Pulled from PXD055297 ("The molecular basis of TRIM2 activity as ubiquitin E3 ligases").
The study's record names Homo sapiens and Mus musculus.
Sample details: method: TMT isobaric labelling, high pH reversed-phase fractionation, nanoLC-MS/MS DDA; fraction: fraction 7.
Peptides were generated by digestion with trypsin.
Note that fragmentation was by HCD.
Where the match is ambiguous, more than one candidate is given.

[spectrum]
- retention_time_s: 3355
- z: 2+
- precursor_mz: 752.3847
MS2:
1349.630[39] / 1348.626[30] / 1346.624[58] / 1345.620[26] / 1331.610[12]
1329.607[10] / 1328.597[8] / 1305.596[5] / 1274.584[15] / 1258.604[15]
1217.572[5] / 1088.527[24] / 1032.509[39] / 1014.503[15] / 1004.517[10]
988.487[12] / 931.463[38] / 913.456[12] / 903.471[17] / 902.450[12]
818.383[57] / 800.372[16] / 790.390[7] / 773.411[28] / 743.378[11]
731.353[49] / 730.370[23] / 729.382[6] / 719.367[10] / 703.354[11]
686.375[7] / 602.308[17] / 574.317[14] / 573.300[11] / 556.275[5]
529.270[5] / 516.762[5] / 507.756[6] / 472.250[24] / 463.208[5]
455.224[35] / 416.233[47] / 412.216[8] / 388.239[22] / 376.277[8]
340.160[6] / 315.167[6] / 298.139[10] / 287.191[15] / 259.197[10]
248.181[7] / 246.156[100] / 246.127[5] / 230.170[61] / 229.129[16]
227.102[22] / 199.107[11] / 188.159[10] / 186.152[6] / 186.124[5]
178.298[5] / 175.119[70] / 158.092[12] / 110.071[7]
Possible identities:
#1 [TMT6plex]-GEWESLTPEAR, 99%
Modifications: a TMT 6/10/11-plex tag on the N-terminus
Calculated monoisotopic mass: 1502.7568 Da
Precursor mass error: -1.3 ppm
Matched intensity: 72%
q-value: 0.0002
Taxon: Mus musculus
Neutral mass: 1502.755 Da
Peak labels: 158.092 y1-NH3, 175.119 y1, 199.107 TP internal, 227.102 PE internal, 229.129 y2-NH3, 230.170 tag ion, 246.156 y2, 259.197 a1, 287.191 b1, 298.139 PEA internal, 388.239 a2, 416.233 b2, 455.224 y4-NH3, 472.250 y4, 556.275 y5-NH3, 573.300 y5, 574.317 a3, 602.308 b3, 686.375 y6, 703.354 a4, 731.353 b4, 743.378 precursor-H2O++, 773.411 y7, 790.390 a5, 800.372 b5-H2O, 818.383 b5, 902.450 y8, 903.471 a6, 913.456 b6-H2O, 931.463 b6, 1004.517 a7, 1014.503 b7-H2O, 1032.509 b7, 1088.527 y9, 1217.572 y10, 1258.604 b9